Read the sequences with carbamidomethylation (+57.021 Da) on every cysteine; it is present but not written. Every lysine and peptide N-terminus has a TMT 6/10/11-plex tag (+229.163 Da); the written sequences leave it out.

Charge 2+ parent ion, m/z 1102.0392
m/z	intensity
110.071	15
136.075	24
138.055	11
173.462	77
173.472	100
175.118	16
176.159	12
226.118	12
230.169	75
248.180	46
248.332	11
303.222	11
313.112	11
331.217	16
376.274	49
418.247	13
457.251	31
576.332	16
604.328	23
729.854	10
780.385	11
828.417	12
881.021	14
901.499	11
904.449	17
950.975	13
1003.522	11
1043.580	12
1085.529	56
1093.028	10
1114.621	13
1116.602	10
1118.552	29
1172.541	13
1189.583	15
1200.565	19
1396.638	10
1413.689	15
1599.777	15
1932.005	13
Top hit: TSWWNVN(+0.98)AWIEEGPQR 0.99
Calculated monoisotopic mass: 2202.0697 Da | Mass error: -2.7 ppm | Matched intensity: 47% | Cleavages seen: 11 of 15 | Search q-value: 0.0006 | Source protein: Single-stranded DNA-binding protein (CTHT_0025560, G0S604) | Protein positions: 68-83 | Stretches of unproven order: I10-E12, G13-Q15
Labelled peaks:
110.071	15	?
136.075	24	?
138.055	11	?
173.462	77	?
173.472	100	?
175.118	16	y1
176.159	12	?
226.118	12	?
230.169	75	intact tag
248.180	46	?
248.332	11	?
303.222	11	a1
313.112	11	?
331.217	16	b1
376.274	49	?
418.247	13	b2
457.251	31	y4
576.332	16	a3
604.328	23	b3
729.854	10	?
780.385	11	?
828.417	12	y7
881.021	14	?
901.499	11	?
904.449	17	b5
950.975	13	?
1003.522	11	b6
1043.580	12	?
1085.529	56	y9
1093.028	10	precursor-H2O(2+)
1114.621	13	?
1116.602	10	?
1118.552	29	b7
1172.541	13	b8-NH3
1189.583	15	b8
1200.565	19	y10
1396.638	10	y12-NH3
1413.689	15	y12
1599.777	15	y13
1932.005	13	?

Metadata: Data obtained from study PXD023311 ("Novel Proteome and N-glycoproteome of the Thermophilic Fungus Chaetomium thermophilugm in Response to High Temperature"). The sample analysed here came from Thermochaetoides thermophila. Conditions of this sample: strain: CGMCC 3.17990; material: mycelium; medium: CCM medium; time: 3 days growth; temperature: 30, 50 and 55 °C mixed in one TMT set; fraction: 2. Cleavage enzyme: trypsin. For these measurements the instrument was Q Exactive Plus and fragmentation was done by HCD.